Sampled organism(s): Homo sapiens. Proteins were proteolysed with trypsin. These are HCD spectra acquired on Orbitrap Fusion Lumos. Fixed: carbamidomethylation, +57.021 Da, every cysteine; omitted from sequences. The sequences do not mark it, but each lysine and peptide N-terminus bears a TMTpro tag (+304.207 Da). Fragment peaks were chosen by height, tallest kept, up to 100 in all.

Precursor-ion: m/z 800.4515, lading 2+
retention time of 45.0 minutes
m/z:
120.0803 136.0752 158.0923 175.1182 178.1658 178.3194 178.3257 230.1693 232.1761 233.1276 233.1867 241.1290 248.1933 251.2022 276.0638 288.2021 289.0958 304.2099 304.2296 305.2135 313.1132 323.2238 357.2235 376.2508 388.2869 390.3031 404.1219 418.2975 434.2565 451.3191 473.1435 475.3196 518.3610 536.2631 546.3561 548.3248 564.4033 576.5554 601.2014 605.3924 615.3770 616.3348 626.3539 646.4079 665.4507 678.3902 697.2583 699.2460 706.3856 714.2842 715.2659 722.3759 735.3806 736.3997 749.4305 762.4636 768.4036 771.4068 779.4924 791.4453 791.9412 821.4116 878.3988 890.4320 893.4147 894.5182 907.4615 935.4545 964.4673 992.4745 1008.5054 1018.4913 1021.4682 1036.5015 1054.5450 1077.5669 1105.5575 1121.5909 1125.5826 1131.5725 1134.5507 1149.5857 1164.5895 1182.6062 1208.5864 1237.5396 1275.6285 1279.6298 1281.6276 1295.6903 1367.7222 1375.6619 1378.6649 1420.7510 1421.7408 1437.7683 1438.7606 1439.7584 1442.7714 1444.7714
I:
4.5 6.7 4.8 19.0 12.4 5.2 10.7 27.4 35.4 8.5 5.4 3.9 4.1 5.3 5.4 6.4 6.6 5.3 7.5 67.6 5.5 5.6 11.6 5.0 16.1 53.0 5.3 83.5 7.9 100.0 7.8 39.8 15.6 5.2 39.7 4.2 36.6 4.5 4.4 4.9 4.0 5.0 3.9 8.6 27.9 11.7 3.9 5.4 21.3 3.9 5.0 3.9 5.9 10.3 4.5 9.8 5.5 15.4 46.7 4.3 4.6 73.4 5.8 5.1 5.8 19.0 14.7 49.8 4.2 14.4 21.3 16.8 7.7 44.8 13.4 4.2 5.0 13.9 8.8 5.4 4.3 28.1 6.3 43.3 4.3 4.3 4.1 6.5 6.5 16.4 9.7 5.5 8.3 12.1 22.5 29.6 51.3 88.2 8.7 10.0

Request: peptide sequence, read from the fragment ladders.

The precursor m/z of 800.4515 at charge 2+ translates to a neutral mass of 1598.888 Da.

y fragments, read from the C-terminus, starting with one water and one proton (19.018):
y1 451.3191: +432.3013 = K(+304.21)
y2 564.4033: +113.0842 = L/I
y3 665.4507: +101.0474 = T
y4 779.4924: +114.0417 = N
y5 894.5182: +115.0258 = a gap consistent with D
y6 1054.5450: +160.0268 = C(+57.02)
y7 1125.5826: +71.0376 = A
y8 1182.6062: +57.0236 = G
From the final y ion to the whole peptide (MH+): 417.29 = L/I with the terminal +304.21

Beginning at a proton (1.007), read the b ions from the N-terminus:
b1 418.2975: +417.2902 = L/I with the terminal +304.21
b2 475.3196: +57.0221 = G
b3 546.3561: +71.0365 = A
b4 706.3856: +160.0295 = C(+57.02)
b5 821.4116: +115.0260 = a gap consistent with D
b6 935.4545: +114.0429 = N
b7 1036.5015: +101.0470 = T
b8 1149.5857: +113.0842 = L/I
End of the b ladder to MH+ - H2O: 432.30 = K(+304.21)

So far the sequence reads LGAC[115.0260 Da]NTLK, with masses in place of the unread parts. Mass does not tell L from I, so L stands for either.

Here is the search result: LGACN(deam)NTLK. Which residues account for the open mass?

115.0260: N(deam), 115.027 by calculation
Its calculated mass is 1598.895 Da, and the precursor gives 1598.888.

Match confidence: 0.99
Fragment annotation: 451.32 = y1 +K; 564.40 = y2 +L; 665.45 = y3 +T; 779.49 = y4 +N; 894.52 = y5 +N(deam); 1054.55 = y6 +C; 1125.58 = y7 +A; 1182.61 = y8 +G; 418.30 = b1 +L; 475.32 = b2 +G; 546.36 = b3 +A; 706.39 = b4 +C; 821.41 = b5 +N(deam); 935.45 = b6 +N; 1036.50 = b7 +T; 1149.59 = b8 +L; 762.46 = y4-NH3; 1164.59 = y8-H2O; 1018.49 = b7-H2O; 1131.57 = b8-H2O; 390.30 = a1; 518.36 = a3; 678.39 = a4; 907.46 = a6; 1008.51 = a7; 1121.59 = a8; 791.45 = precursor-H2O²⁺; 791.94 = precursor-NH3²⁺; 276.06 = internal-CN(deam); 289.10 = internal-GAC; 404.12 = internal-GACN(deam); 305.21 = cleaved tag